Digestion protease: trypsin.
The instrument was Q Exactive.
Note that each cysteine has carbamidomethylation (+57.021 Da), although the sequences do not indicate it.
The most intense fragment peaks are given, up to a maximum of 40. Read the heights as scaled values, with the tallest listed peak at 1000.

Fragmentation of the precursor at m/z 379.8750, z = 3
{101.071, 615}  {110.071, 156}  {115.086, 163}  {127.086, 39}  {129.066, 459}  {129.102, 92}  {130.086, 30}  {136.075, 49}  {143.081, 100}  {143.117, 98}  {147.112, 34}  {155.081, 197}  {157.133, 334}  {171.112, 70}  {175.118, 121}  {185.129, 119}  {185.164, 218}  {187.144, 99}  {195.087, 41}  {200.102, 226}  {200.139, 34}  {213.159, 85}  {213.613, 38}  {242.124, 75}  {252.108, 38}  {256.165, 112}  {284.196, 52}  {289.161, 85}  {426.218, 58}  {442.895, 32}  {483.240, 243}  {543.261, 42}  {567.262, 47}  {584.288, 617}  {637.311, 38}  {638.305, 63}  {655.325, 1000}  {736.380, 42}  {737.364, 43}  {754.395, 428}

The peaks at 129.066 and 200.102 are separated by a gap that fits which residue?
The match is alanine (A): gap 71.036, residue mass 71.037.

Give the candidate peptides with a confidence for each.
GAAAIVATGHNR
Chance of being right: 0.99

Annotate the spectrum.
- 175.12: y1
- 289.16: y2
- 426.22: y3
- 213.61: y3(2+)
- 483.24: y4
- 242.12: y4(2+)
- 584.29: y5
- 655.33: y6
- 754.40: y7
- 129.07: b2
- 200.10: b3
- 567.26: y5-NH3
- 637.31: y6-H2O
- 638.31: y6-NH3
- 736.38: y7-H2O
- 737.36: y7-NH3
- 101.07: a2
- 115.09: internal AA-CO
- 143.08: internal AA
- 143.12: internal VA-CO
- 157.13: internal AI-CO
- 171.11: internal VA
- 185.13: internal AI
- 185.16: internal IV-CO
- 195.09: internal GH
- 213.16: internal IV
- 252.11: internal HN
- 256.17: internal AAI
- 284.20: internal AIV
- 110.07: imm. H

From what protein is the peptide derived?
Uncharacterized protein (HMPREF9195_00522, A0AA87NUL4, Treponema medium), residues 423 to 434.

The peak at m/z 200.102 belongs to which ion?
m/z 200.102 = b3; the first 3 residues (GAA), charge 1+.

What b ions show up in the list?
b2 and b3.

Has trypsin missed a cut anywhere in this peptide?
None were missed.